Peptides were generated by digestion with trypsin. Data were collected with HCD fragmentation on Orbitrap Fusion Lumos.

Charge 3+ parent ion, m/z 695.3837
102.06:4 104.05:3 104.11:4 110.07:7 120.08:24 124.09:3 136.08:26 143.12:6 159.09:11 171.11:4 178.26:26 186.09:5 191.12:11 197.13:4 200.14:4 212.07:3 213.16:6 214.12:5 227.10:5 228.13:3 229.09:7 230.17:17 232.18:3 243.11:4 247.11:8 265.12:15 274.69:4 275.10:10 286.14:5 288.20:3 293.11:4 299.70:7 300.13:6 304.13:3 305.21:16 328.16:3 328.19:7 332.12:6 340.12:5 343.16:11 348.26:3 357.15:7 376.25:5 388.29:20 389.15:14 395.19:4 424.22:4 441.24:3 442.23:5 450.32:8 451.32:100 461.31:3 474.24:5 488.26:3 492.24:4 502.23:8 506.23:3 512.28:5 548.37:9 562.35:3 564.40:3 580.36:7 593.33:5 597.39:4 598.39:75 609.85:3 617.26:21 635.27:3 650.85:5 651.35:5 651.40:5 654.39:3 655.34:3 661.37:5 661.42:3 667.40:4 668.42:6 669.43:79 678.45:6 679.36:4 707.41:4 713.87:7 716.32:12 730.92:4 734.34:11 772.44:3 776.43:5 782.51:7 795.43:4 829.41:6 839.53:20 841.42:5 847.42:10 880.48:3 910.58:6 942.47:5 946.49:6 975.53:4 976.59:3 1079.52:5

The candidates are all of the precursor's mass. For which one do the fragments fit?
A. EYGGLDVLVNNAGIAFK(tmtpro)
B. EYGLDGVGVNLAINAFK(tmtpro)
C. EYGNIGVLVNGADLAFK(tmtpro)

Choose A, EYGGLDVLVNNAGIAFK(tmtpro).

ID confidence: firm
Peak labels:
- 451.32: y1
- 669.43: y3
- 598.39: y2
- 136.08: immonium Y
- 120.08: immonium F
- 617.26: b6-H2O
- 839.53: y5
- 305.21: tag ion
- 265.12: a2
- 389.15: b4-H2O
- 716.32: b7-H2O
- 343.16: internal-GGLD
- 734.34: b7
- 847.42: b8
- 275.10: b2-H2O
- 502.23: b5-H2O
- 229.09: internal-NN
- 299.70: y2++
- 357.15: internal-NNAG
- 782.51: y4
- 328.19: internal-LDV
- 332.12: b3-H2O
- 300.13: internal-NNA
- 143.12: internal-GL-CO
- 213.16: internal-VL
- 910.58: y6
- 829.41: b8-H2O
- 946.49: b9
- 186.09: internal-NA
- 214.12: internal-VN
- 286.14: internal-GLD
- 171.11: internal-GL
- 293.11: b2
- 243.11: internal-NAG
- 102.06: a1
- 228.13: internal-GGL
- 328.16: internal-VNN
- 635.27: b6
- 441.24: internal-LVNN